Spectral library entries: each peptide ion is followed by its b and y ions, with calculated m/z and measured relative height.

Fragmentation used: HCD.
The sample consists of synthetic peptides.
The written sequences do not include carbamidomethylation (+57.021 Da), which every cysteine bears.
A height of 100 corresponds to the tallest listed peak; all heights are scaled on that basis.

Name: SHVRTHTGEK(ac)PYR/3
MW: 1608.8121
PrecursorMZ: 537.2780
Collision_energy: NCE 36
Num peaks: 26
175.119 22 y1
218.121 5 y3++
225.098 73 b2
303.174 6 y4++
324.167 6 b3
338.182 2 y2
359.691 18 b6++
410.215 5 b7++
435.235 58 y3
438.725 5 b8++
446.730 2 y7++
480.268 6 b4
503.247 5 b9++
515.259 2 y8++
581.315 7 b5
588.299 16 b10++
605.341 32 y4
643.834 23 y10++
693.368 100 y11++
718.374 22 b6
734.383 17 y5
761.897 3 y12++
791.405 57 y6
892.452 34 y7
1005.486 8 b9
1130.559 2 y9

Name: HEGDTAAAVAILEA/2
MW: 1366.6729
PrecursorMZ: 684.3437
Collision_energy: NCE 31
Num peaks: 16
219.098 10 y2
267.109 3 b2
332.182 12 y3
341.643 6 b7++
377.162 42 b8++
426.696 100 b9++
439.157 2 b4
462.215 80 b10++
518.757 7 b11++
611.242 4 b6
682.279 17 b7
753.316 56 b8
852.385 35 b9
923.422 98 b10
1036.506 43 b11
1149.590 10 b12

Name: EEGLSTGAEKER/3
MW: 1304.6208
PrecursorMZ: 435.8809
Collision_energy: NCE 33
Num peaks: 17
175.119 24 y1
259.092 4 b2
281.153 2 y4++
304.162 8 y2
316.114 1 b3
316.672 7 y5++
345.182 37 y6++
395.706 41 y7++
432.257 18 y3
439.222 100 y8++
495.764 7 y9++
524.275 24 y10++
561.299 22 y4
632.336 15 y5
689.358 71 y6
790.405 19 y7
877.437 26 y8

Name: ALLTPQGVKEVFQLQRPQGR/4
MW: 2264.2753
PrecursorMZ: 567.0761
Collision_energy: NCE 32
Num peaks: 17
185.128 15 b2
298.213 2 b3
399.260 2 b4
457.252 2 y4
547.978 1 y14+++
565.315 2 y9++
590.664 5 y15+++
614.849 4 y10++
623.015 100 y16+++
656.697 33 y17+++
679.370 6 y11++
694.392 10 y18+++
743.418 10 y12++
792.952 3 y13++
821.463 22 y14++
885.492 8 y15++
934.018 22 y16++

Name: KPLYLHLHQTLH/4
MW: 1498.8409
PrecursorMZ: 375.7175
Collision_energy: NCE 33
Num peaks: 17
156.077 100 y1
226.155 2 b2
269.161 12 y2
318.167 8 y5++
339.239 3 b3
370.208 9 y3
374.709 3 y6++
443.238 16 y7++
457.923 4 y11+++
498.267 4 y4
499.780 6 y8++
502.302 4 b4
581.312 7 y9++
635.326 9 y5
637.854 4 y10++
748.410 5 y6
885.469 3 y7

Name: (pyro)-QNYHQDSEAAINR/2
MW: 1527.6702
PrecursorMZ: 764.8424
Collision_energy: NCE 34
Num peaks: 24
175.119 36 y1
226.082 4 b2
289.162 26 y2
389.146 2 b3
402.246 19 y3
473.283 25 y4
502.244 1 y9++
526.204 81 b4
528.705 1 b9++
544.320 44 y5
570.773 74 y10++
652.305 8 y11++
654.263 34 b5
673.363 16 y6
760.395 74 y7
769.290 26 b6
856.322 6 b7
875.422 94 y8
1003.480 100 y9
1056.402 12 b9
1127.439 12 b10
1140.539 13 y10
1240.523 2 b11
1354.566 2 b12

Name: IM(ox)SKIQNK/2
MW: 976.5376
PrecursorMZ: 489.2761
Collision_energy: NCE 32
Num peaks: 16
147.113 50 y1
261.127 19 b2
261.156 24 y2
315.700 2 y5++
348.159 3 b3
359.216 8 y6++
389.214 15 y3
416.223 3 b7++
432.734 78 y7++
476.254 10 b4
502.298 28 y4
589.338 10 b5
630.393 8 y5
717.425 100 y6
831.439 9 b7
864.461 27 y7

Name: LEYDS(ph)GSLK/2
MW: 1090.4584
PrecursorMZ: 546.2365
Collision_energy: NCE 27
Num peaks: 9
147.113 12 y1
243.134 73 b2
260.197 5 y2
404.250 6 y4
425.173 10 y7++
571.249 6 y5
686.276 10 y6
849.339 100 y7
978.382 19 y8

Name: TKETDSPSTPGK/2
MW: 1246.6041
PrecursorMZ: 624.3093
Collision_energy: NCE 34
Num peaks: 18
147.113 12 y1
204.134 15 y2
230.150 44 b2
301.187 100 y3
359.193 26 b3
402.235 9 y4
460.240 3 b4
489.267 2 y5
573.786 15 y11++
575.267 7 b5
586.320 26 y6
662.299 5 b6
673.352 28 y7
788.378 16 y8
846.384 5 b8
889.426 39 y9
947.432 11 b9
1018.469 69 y10

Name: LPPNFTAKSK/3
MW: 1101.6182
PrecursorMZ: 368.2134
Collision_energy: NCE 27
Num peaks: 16
147.113 10 y1
211.144 14 b2
217.142 2 y4++
234.145 21 y2
267.666 2 y5++
362.240 8 y3
398.222 3 y7++
422.240 4 b4
433.277 18 y4
446.748 100 y8++
495.274 62 y9++
534.325 17 y5
569.308 2 b5
681.393 25 y6
795.436 24 y7
892.489 10 y8

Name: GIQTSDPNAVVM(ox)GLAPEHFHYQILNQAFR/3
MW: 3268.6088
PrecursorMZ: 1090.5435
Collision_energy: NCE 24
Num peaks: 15
171.113 30 b2
299.171 50 b3
400.219 30 b4
602.278 30 b6
900.452 40 y14++
935.971 30 y15++
1021.024 20 y17++
1082.548 30 b11
1094.542 30 y18++
1144.076 40 y19++
1193.610 20 y20++
1334.676 100 y23++
1392.190 20 y24++
1435.706 30 y25++
1486.230 20 y26++

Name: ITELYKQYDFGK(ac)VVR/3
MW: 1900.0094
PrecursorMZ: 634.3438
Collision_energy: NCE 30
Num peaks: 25
175.119 22 y1
215.139 56 b2
272.184 3 y4++
274.187 13 y2
300.695 4 y5++
344.182 36 b3
373.256 28 y3
374.229 11 y6++
457.266 2 b4
543.361 12 y4
577.790 3 b9++
600.383 71 y5
620.329 2 b5
641.351 47 y10++
722.883 53 y11++
747.451 72 y6
779.425 45 y12++
843.946 97 y13++
862.478 52 y7
876.483 9 b7
894.470 100 y14++
1025.542 57 y8
1153.600 60 y9
1154.573 43 b9
1281.695 18 y10